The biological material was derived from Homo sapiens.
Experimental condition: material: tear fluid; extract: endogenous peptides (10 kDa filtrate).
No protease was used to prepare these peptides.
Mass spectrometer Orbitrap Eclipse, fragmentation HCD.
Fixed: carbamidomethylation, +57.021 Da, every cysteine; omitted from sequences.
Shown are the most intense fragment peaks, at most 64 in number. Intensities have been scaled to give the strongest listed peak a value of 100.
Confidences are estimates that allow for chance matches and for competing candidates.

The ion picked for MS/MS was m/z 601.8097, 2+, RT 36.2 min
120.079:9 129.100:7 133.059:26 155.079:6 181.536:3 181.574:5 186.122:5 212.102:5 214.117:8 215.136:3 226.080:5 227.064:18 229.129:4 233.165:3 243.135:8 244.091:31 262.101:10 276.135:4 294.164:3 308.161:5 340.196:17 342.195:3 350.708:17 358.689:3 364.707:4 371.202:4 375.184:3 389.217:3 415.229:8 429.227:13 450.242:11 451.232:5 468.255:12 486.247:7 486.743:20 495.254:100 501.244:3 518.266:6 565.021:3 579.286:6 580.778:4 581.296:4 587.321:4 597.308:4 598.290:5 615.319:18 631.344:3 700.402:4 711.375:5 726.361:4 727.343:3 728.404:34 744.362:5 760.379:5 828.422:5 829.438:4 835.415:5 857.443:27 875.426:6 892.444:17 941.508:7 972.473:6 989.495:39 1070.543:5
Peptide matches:
1) GGVPGGKQFIEN | 0.99
Modified residues: none
Precursor mass error: -3.6 ppm
Explained intensity: 59%
Cleavages seen: 6 of 11
Protein: Extracellular glycoprotein lacritin (LACRT, Q9GZZ8)
Species: Homo sapiens
Observed mass: 1201.605 Da
What each peak is: imm(F) = 120.08 | y1 = 133.06 | int. PG = 155.08 | a3 = 186.12 | int. PGG = 212.10 | b3 = 214.12 | y2-H2O = 244.09 | y2 = 262.10 | int. PGGK = 340.20 | int. GGKQ = 371.20 | y3 = 375.18 | int. QFI = 389.22 | int. PGGKQ = 468.26 | y9-H2O^2+ = 486.25 | y9-NH3^2+ = 486.74 | y9^2+ = 495.25 | int. PGGKQF = 615.32 | y6-H2O = 760.38 | b9 = 828.42 | y7 = 835.42 | y8-NH3 = 875.43 | y8 = 892.44 | b10 = 941.51 | y9-NH3 = 972.47 | y9 = 989.50 | b11 = 1070.54